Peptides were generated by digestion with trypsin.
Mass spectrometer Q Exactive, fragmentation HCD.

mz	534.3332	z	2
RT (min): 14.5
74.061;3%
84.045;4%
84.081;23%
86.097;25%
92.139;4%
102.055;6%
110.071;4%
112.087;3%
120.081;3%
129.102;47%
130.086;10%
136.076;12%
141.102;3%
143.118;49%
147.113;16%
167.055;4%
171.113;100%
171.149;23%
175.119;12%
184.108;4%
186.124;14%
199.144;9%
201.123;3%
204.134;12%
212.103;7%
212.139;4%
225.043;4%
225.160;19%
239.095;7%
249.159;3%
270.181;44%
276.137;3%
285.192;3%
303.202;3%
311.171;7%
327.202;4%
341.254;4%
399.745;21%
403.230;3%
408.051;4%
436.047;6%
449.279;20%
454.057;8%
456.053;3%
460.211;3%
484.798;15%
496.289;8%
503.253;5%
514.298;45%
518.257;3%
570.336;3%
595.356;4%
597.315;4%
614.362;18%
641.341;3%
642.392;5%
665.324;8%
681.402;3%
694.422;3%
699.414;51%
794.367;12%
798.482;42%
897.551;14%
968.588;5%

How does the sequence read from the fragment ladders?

With m/z 534.3332 and charge 2+, the precursor has a neutral mass of 1066.652 Da.

Reading the y ions from the C-terminus, with water plus a proton (19.018) as the start:
y1 147.113: +128.095 = K
y2 204.134: +57.021 = G
y3 303.202: +99.068 = V
y5 514.298: +211.096 = a gap that fits N + P (order open)
y6 642.392: +128.094 = K
y7 699.414: +57.022 = G
y8 798.482: +99.068 = V
y9 897.551: +99.069 = V
y10 968.588: +71.037 = A
Between the last y ion and the whole peptide (MH+): 99.07 = V

b series | from N-terminus | start H+ (1.007):
b2 171.113: +170.106 = a gap that fits A + V, or G + L/I (order open)
b3 270.181: +99.068 = V

Together the steps give VAVVGK[211.096]VGK, with each open stretch written as its mass.

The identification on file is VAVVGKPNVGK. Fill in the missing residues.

211.096 = PN (calculated 211.096)
Whole peptide: calculated 1066.650 Da, measured 1066.652.

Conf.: 0.99
Assignments: 84.08 imm(K-NH3), 129.10 y1-H2O+, 130.09 y1-NH3+, 143.12 a2+, 147.11 y1+, 171.11 b2+, 171.15 int(VV-CO), 184.11 int(PN-CO), 186.12 y2-H2O+, 199.14 int(VV), 204.13 y2+, 212.10 int(PN), 270.18 b3+, 285.19 y3-H2O+, 303.20 y3+, 311.17 int(PNV), 327.20 int(AVVG), 399.75 y8++, 449.28 y9++, 484.80 y10++, 514.30 y5+, 642.39 y6+, 699.41 y7+, 798.48 y8+, 897.55 y9+, 968.59 y10+